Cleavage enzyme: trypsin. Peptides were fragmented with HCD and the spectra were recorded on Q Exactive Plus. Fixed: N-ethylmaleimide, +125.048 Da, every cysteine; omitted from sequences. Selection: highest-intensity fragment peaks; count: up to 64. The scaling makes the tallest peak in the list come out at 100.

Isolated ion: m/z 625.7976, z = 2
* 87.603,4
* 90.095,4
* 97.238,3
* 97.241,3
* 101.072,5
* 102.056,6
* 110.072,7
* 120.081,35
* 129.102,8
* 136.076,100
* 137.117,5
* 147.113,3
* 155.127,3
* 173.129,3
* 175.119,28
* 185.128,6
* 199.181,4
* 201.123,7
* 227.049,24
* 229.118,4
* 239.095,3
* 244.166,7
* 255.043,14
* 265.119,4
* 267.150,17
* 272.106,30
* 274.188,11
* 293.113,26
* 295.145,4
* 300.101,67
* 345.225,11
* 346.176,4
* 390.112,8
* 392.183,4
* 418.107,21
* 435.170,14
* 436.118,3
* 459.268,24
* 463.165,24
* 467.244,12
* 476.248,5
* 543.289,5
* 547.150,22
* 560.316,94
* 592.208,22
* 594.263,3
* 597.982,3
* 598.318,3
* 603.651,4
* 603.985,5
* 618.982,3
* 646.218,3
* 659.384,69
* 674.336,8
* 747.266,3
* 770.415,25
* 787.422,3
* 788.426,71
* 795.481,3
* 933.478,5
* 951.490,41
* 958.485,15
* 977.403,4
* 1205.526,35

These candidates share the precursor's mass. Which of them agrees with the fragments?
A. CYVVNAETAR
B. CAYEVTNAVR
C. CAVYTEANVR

Result: B, CAYEVTNAVR. Matched ions (b and y): 2 for A, 13 for B and 7 for C.

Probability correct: 0.99
Labelled peaks:
m/z 102.06: immonium E
m/z 136.08: immonium Y
m/z 173.13: int(VT-CO)
m/z 175.12: y(1)
m/z 201.12: int(VT)
m/z 229.12: int(EV)
m/z 265.12: int(YE-CO)
m/z 272.11: a(2)
m/z 274.19: y(2)
m/z 293.11: int(YE)
m/z 300.10: b(2)
m/z 345.23: y(3)
m/z 392.18: int(YEV)
m/z 435.17: a(3)
m/z 459.27: y(4)
m/z 463.17: b(3)
m/z 467.24: y(8)-H2O++
m/z 476.25: y(8)++
m/z 543.29: y(5)-NH3
m/z 560.32: y(5)
m/z 592.21: b(4)
m/z 659.38: y(6)
m/z 770.42: y(7)-H2O
m/z 788.43: y(7)
m/z 933.48: y(8)-H2O
m/z 951.49: y(8)
m/z 977.40: b(8)